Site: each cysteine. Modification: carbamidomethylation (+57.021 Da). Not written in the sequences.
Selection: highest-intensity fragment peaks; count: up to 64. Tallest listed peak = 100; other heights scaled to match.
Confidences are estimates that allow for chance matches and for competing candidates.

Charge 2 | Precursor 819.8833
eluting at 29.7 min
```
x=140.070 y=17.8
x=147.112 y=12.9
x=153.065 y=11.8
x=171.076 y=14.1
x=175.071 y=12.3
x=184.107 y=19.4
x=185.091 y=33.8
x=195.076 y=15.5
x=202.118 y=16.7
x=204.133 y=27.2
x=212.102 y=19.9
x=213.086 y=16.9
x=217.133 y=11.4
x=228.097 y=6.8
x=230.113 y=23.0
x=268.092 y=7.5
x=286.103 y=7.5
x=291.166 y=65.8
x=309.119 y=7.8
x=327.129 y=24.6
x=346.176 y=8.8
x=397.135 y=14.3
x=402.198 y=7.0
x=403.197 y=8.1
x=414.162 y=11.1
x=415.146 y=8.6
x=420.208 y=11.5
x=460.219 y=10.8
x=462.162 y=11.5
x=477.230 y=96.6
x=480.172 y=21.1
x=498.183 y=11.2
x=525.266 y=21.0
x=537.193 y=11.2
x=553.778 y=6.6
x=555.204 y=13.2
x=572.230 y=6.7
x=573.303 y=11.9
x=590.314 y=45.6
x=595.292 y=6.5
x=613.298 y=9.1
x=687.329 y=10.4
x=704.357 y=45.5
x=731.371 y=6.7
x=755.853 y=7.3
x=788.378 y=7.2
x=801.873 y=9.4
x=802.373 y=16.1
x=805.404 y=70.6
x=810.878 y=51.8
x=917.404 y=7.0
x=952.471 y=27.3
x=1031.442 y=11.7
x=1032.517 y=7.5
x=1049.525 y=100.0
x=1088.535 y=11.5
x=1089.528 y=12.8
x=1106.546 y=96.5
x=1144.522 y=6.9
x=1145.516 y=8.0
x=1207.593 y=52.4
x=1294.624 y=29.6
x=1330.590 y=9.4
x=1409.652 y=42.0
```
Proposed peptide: QTN[Deamidated]STGPFTNIGESGK (near certain)
Mods: deamidation on N3; Formula: C68H107N19O28; Error: -0.8 ppm; Matched intensity: 78%; Cleavages seen: 15 of 15; Source protein: Uncharacterized protein (Fjoh_2051, A5FI91); Taxon: Flavobacterium johnsoniae; Precursor neutral mass: 1637.752 Da; Stretches of unproven order: none
Peak labels:
```
x=140.070 y=17.8 = ?
x=147.112 y=12.9 = y(1)
x=153.065 y=11.8 = ?
x=171.076 y=14.1 = ?
x=175.071 y=12.3 = ?
x=184.107 y=19.4 = ?
x=185.091 y=33.8 = ?
x=195.076 y=15.5 = ?
x=202.118 y=16.7 = a(2)
x=204.133 y=27.2 = y(2)
x=212.102 y=19.9 = b(2)-H2O
x=213.086 y=16.9 = b(2)-NH3
x=217.133 y=11.4 = ?
x=228.097 y=6.8 = ?
x=230.113 y=23.0 = b(2)
x=268.092 y=7.5 = ?
x=286.103 y=7.5 = ?
x=291.166 y=65.8 = y(3)
x=309.119 y=7.8 = ?
x=327.129 y=24.6 = b(3)-H2O
x=346.176 y=8.8 = PFT internal
x=397.135 y=14.3 = ?
x=402.198 y=7.0 = y(4)-H2O
x=403.197 y=8.1 = TGPF internal
x=414.162 y=11.1 = b(4)-H2O
x=415.146 y=8.6 = b(4)-NH3
x=420.208 y=11.5 = y(4)
x=460.219 y=10.8 = PFTN internal
x=462.162 y=11.5 = ?
x=477.230 y=96.6 = y(5)
x=480.172 y=21.1 = ?
x=498.183 y=11.2 = ?
x=525.266 y=21.0 = y(10)++
x=537.193 y=11.2 = ?
x=553.778 y=6.6 = y(11)++
x=555.204 y=13.2 = ?
x=572.230 y=6.7 = b(6)-H2O
x=573.303 y=11.9 = PFTNI internal
x=590.314 y=45.6 = y(6)
x=595.292 y=6.5 = y(12)-H2O++
x=613.298 y=9.1 = ?
x=687.329 y=10.4 = y(7)-NH3
x=704.357 y=45.5 = y(7)
x=731.371 y=6.7 = ?
x=755.853 y=7.3 = y(15)++
x=788.378 y=7.2 = y(8)-NH3
x=801.873 y=9.4 = ?
x=802.373 y=16.1 = ?
x=805.404 y=70.6 = y(8)
x=810.878 y=51.8 = precursor-H2O++
x=917.404 y=7.0 = b(9)-H2O
x=952.471 y=27.3 = y(9)
x=1031.442 y=11.7 = b(10)-H2O
x=1032.517 y=7.5 = ?
x=1049.525 y=100.0 = y(10)
x=1088.535 y=11.5 = y(11)-H2O
x=1089.528 y=12.8 = y(11)-NH3
x=1106.546 y=96.5 = y(11)
x=1144.522 y=6.9 = b(11)-H2O
x=1145.516 y=8.0 = b(11)-NH3
x=1207.593 y=52.4 = y(12)
x=1294.624 y=29.6 = y(13)
x=1330.590 y=9.4 = b(13)-H2O
x=1409.652 y=42.0 = y(14)
```

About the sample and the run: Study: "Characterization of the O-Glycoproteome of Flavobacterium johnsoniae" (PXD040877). Organism: Flavobacterium johnsoniae UW101. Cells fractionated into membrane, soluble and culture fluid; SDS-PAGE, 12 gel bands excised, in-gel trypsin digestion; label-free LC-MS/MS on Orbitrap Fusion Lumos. Sample details: strain: UW101; extract: SDS-PAGE gel bands, trypsin digest. Proteolytic enzyme: trypsin. Acquisition was done on Orbitrap Fusion Lumos.